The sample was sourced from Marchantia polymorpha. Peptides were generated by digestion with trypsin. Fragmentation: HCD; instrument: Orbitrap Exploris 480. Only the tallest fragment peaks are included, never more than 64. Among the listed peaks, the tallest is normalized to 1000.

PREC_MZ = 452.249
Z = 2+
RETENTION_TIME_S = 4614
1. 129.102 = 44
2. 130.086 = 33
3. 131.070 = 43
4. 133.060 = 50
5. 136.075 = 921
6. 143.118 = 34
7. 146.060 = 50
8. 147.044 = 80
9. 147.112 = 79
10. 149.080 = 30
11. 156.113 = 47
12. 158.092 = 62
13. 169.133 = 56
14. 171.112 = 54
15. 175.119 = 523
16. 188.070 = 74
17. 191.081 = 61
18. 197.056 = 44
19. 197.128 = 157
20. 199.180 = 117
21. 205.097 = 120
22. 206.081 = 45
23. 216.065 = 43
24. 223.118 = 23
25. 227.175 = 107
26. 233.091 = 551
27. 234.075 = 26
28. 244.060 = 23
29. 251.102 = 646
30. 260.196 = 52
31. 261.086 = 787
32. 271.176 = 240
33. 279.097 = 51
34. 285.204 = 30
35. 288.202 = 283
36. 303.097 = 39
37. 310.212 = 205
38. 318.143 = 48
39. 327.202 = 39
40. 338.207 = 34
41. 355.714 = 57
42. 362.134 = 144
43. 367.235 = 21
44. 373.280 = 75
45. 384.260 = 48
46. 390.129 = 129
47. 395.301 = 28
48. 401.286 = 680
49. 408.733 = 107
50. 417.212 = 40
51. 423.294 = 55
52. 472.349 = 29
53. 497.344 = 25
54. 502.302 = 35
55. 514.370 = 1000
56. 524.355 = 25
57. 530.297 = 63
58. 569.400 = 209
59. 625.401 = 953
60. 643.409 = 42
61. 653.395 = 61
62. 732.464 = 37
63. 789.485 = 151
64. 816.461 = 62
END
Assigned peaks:
* 158.09 = y1-NH3+
* 175.12 = y1+
* 199.18 = internal LL-CO
* 227.18 = internal LL
* 233.09 = a2+
* 261.09 = b2+
* 271.18 = y2-NH3+
* 288.20 = y2+
* 362.13 = a3+
* 384.26 = y3-NH3+
* 390.13 = b3+
* 401.29 = y3+
* 497.34 = y4-NH3+
* 514.37 = y4+
* 625.40 = y5-H2O+
* 643.41 = y5+
Candidate peptides:
1) (+42.01)-M(+15.99)AELLLR [0.99]
Molecular formula: C39H70N10O12S | Theoretical neutral mass: 902.4895 Da | Explained intensity: 57% | Bond coverage: 5 of 6 | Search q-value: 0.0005 | Protein: Phosphoglycerate mutase (AXG93_2752s2160, A0A176VTR8) | Residues: 1-7 | Species: Marchantia polymorpha | Order taken from the database: M1-A2
Looks chimeric with: IGYPVLIK (2+), giving y1+ 147.11, b2+ 171.11, y2+ 260.20, y3+ 373.28, y4+ 472.35, b5+ 530.30, y5+ 569.40, y6+ 732.46, y7+ 789.49